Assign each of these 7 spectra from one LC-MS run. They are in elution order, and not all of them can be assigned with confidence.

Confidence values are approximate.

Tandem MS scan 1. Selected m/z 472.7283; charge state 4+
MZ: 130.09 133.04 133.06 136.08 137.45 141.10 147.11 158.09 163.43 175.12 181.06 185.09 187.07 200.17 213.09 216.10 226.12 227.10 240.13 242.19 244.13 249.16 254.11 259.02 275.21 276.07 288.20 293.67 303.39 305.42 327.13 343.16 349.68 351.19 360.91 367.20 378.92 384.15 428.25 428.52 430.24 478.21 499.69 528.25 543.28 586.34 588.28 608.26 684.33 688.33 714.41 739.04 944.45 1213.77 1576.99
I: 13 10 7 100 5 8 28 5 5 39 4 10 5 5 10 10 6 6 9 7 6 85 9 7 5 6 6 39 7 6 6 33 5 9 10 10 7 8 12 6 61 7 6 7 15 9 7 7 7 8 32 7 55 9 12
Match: LKDAIDC(cam)QNEDRPASR
Confidence: 0.90
Interpreted peaks: 175.12 [y(1)] | 430.24 [y(4)] | 586.34 [y(5)] | 293.67 [y(5)(2+)] | 351.19 [y(6)(2+)] | 242.19 [b(2)] | 428.25 [b(4)] | 944.45 [b(8)] | 158.09 [y(1)-NH3] | 528.25 [y(9)-NH3(2+)] | 608.26 [y(10)-NH3(2+)] | 133.04 [Imm-C(cam)]

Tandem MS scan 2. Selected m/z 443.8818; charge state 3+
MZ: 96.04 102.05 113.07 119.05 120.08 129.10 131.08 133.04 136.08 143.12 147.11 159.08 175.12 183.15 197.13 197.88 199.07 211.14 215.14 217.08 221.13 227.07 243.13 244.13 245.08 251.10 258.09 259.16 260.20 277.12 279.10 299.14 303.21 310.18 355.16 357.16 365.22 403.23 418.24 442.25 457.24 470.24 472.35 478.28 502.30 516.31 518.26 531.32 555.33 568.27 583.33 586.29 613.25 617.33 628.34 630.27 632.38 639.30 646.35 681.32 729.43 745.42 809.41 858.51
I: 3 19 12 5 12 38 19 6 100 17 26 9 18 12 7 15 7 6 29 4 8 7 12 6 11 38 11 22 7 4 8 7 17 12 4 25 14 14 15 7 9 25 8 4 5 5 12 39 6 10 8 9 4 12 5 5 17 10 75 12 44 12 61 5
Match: LEDYYDIDRK
Confidence: 0.99
Interpreted peaks: 147.11 [y(1)] | 303.21 [y(2)] | 418.24 [y(3)] | 531.32 [y(4)] | 646.35 [y(5)] | 809.41 [y(6)] | 243.13 [b(2)] | 129.10 [y(1)-H2O] | 628.34 [y(5)-H2O] | 215.14 [a(2)] | 102.05 [Imm-E] | 136.08 [Imm-Y]
Likely interfering peptide: C(cam)TDPIKDVVER (3+, m/z 444.56): 175.12 [y(1)] | 403.23 [y(3)] | 502.30 [y(4)] | 617.33 [y(5)] | 745.42 [y(6)] | 858.51 [y(7)]

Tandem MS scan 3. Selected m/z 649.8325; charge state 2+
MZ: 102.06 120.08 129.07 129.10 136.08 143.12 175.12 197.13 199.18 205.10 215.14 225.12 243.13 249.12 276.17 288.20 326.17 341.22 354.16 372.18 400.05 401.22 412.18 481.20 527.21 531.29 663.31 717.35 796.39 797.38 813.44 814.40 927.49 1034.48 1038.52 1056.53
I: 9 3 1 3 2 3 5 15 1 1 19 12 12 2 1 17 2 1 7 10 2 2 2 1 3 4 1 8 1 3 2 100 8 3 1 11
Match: EIEIPGEQDLR
Confidence: 0.99
Interpreted peaks: 175.12 [y(1)] | 288.20 [y(2)] | 531.29 [y(4)] | 717.35 [y(6)] | 814.40 [y(7)] | 927.49 [y(8)] | 1056.53 [y(9)] | 243.13 [b(2)] | 372.18 [b(3)] | 796.39 [y(7)-H2O] | 797.38 [y(7)-NH3] | 1038.52 [y(9)-H2O] | 225.12 [b(2)-H2O] | 354.16 [b(3)-H2O] | 102.06 [a(1)] | 215.14 [a(2)] | 412.18 [int PGEQ] | 527.21 [int PGEQD]

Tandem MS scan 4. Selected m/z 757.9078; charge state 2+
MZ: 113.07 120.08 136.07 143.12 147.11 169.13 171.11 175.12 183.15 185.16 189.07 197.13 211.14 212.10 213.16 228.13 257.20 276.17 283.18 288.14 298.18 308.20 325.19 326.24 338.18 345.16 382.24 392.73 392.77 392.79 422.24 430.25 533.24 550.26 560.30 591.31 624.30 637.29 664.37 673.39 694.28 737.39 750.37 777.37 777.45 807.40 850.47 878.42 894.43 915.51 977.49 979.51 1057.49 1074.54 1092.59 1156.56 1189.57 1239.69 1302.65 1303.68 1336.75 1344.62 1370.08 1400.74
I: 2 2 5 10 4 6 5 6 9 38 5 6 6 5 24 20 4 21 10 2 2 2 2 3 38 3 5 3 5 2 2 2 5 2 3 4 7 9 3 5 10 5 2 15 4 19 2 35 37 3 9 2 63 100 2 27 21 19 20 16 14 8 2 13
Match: VILDPVTGELSDTR
Confidence: 0.99
Interpreted peaks: 175.12 [y(1)] | 276.17 [y(2)] | 591.31 [y(5)] | 777.37 [y(7)] | 878.42 [y(8)] | 977.49 [y(9)] | 1074.54 [y(10)] | 1189.57 [y(11)] | 1302.65 [y(12)] | 213.16 [b(2)] | 326.24 [b(3)] | 777.45 [b(8)-H2O] | 185.16 [a(2)] | 169.13 [int PV-CO] | 197.13 [int PV] | 298.18 [int PVT]
Likely interfering peptide: GIGMVYSGLSPDYR (2+, m/z 757.87): 171.11 [b(2)] | 228.13 [b(3)] | 338.18 [y(2)] | 550.26 [y(4)] | 637.29 [y(5)] | 750.37 [y(6)] | 807.40 [y(7)] | 894.43 [y(8)] | 1057.49 [y(9)] | 1156.56 [y(10)] | 1344.62 [y(12)]

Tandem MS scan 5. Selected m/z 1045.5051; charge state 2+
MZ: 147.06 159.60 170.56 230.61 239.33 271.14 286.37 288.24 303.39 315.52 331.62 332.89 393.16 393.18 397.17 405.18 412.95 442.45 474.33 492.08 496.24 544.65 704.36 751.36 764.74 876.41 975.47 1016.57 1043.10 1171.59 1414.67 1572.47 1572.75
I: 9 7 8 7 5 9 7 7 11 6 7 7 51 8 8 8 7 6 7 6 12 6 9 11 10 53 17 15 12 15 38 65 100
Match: VGNLEVQDLM(ox)VGDEASELR
Confidence: 0.60
Interpreted peaks: 704.36 [y(6)] | 876.41 [y(8)] | 975.47 [y(9)] | 271.14 [b(3)] | 1171.59 [y(11)-CH4SO] | 1414.67 [y(13)-CH4SO] | 496.24 [b(5)-NH3]

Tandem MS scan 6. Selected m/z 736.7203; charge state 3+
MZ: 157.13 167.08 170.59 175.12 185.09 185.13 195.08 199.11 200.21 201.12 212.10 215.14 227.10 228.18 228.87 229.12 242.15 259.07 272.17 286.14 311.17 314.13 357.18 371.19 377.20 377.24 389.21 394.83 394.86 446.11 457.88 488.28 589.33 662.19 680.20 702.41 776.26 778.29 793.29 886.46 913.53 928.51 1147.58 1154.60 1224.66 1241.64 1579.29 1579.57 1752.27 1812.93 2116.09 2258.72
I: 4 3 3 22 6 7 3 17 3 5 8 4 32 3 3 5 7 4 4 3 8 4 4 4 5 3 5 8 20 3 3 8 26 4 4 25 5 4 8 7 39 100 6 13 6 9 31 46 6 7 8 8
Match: DLGPTEQLISPEPEITVVDR
Confidence: 0.90
Interpreted peaks: 175.12 [y(1)] | 389.21 [y(3)] | 488.28 [y(4)] | 589.33 [y(5)] | 702.41 [y(6)] | 928.51 [y(8)] | 1154.60 [y(10)] | 1241.64 [y(11)] | 229.12 [b(2)] | 286.14 [b(3)] | 201.12 [a(2)] | 314.13 [int SPE] | 371.19 [int EQL]

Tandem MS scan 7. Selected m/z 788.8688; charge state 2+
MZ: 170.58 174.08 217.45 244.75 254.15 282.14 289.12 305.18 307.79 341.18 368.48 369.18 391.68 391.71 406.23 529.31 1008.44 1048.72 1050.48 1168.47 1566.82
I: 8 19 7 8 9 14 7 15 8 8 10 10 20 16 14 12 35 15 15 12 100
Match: (pyro)-QGLSSIWDDWTTGK
Confidence: 0.90
Interpreted peaks: 305.18 [y(3)] | 406.23 [y(4)] | 1008.44 [y(8)] | 282.14 [b(3)] | 369.18 [b(4)] | 254.15 [a(3)] | 341.18 [a(4)]

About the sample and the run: organism=Schistosoma mansoni. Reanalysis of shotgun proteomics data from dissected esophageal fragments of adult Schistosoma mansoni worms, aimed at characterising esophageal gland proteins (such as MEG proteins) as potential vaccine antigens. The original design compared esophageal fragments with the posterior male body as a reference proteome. Conditions of this sample: material: esophageal fragment of adult worm; time: adult, 45 days after mouse infection. Digest: trypsin. Instrument | Q Exactive HF.